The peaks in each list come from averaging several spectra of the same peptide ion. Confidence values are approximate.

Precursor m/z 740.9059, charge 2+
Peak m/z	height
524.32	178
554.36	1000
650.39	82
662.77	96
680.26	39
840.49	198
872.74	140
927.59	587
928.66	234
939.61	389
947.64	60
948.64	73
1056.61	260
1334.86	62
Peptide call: DIVTIANLSFPYK, high
Modified residues: none; Chemical formula: C70H109N15O20; Share of listed intensity explained: 86%; Backbone bonds with an ion: 4 of 12; Order not shown by the fragments: D1-I5, A6-L8, F10-Y12
Matched peaks:
y4+ 554.36
y8+ 939.61
b8+ 840.49
b9+ 927.59
b12+ 1334.86
b5-H2O+ 524.32
b10-H2O+ 1056.61
b9+ iso1 928.66

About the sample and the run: The sample comes from Plasmodium falciparum. Frag. method: CID. Expect fragment mass errors of up to 0.5 m/z.